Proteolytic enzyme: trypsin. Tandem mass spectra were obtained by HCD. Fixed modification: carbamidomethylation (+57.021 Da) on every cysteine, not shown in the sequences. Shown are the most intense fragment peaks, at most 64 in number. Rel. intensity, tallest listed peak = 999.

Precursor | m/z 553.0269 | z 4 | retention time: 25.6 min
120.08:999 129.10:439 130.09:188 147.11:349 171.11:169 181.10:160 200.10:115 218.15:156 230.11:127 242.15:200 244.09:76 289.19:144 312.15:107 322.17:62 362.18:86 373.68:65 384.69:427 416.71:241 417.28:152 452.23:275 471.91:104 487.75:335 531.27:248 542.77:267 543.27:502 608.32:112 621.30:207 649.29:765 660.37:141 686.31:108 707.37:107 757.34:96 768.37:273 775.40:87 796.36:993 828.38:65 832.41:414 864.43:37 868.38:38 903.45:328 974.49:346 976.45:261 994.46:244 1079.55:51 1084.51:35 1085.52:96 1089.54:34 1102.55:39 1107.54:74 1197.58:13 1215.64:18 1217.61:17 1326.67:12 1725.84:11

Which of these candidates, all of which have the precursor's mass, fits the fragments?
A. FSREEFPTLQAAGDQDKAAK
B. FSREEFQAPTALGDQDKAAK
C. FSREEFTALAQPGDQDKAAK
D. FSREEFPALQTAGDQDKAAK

FSREEFPTLQAAGDQDKAAK, choice A.

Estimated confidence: firm, 99%
Fragment ions:
* 147.11 = y(1)
* 218.15 = y(2)
* 289.19 = y(3)
* 417.28 = y(4)
* 660.37 = y(6)
* 775.40 = y(7)
* 832.41 = y(8)
* 416.71 = y(8)^2
* 903.45 = y(9)
* 452.23 = y(9)^2
* 974.49 = y(10)
* 487.75 = y(10)^2
* 1102.55 = y(11)
* 1215.64 = y(12)
* 608.32 = y(12)^2
* 707.37 = y(14)^2
* 471.91 = y(14)^3
* 649.29 = b(5)
* 796.36 = b(6)
* 994.46 = b(8)
* 1107.54 = b(9)
* 129.10 = y(1)-18
* 130.09 = y(1)-17
* 322.17 = y(6)-17^2
* 1085.52 = y(11)-17
* 542.77 = y(11)-18^2
* 543.27 = y(11)-17^2
* 976.45 = b(8)-18
* 1089.54 = b(9)-18
* 621.30 = a(5)
* 768.37 = a(6)
* 1079.55 = a(9)
* 200.10 = int. QA
* 242.15 = int. LQ
* 244.09 = int. DQ
* 120.08 = Imm-F